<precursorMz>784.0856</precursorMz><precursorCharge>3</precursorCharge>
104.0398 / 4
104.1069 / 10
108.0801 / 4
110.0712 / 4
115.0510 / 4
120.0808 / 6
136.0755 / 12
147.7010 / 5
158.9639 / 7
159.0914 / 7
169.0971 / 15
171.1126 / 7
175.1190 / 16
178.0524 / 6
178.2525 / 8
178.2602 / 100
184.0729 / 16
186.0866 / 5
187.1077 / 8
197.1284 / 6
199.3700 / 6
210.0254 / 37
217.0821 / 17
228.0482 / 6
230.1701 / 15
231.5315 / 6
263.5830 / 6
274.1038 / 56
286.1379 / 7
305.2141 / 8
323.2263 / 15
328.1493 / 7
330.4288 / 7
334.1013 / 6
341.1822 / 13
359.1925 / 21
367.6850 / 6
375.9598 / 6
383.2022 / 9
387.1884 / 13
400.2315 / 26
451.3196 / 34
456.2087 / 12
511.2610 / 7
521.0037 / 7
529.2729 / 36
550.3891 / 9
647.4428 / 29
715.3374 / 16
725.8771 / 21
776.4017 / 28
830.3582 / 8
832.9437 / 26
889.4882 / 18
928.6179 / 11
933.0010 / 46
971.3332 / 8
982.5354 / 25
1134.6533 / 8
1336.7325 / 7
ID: TDGLVSLLTTSK(+304.21)DADEPQR [99%]
Precursor error: +0.1 ppm
Bond coverage: 13 of 18
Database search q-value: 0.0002
Source protein: Galactokinase (Galk1, Q9R0N0)
Protein positions: 69-87
Measured neutral mass: 2349.235 Da
Interpreted peaks: 175.1190 y1, 400.2315 y3, 529.2729 y4, 715.3374 y6, 830.3582 y7, 725.8771 y10 2+, 776.4017 y11 2+, 832.9437 y12 2+, 889.4882 y13 2+, 933.0010 y14 2+, 982.5354 y15 2+, 217.0821 b2, 274.1038 b3, 387.1884 b4, 383.2022 y3-NH3, 511.2610 y4-H2O, 359.1925 a4, 169.0971 int(VS-H2O), 171.1126 int(GL), 187.1077 int(VS), 286.1379 int(DGL), 305.2141 whole tag

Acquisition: Derived from Mus musculus. For digestion, trypsin was used. The instrument was Orbitrap Fusion Lumos, and the fragmentation method was HCD.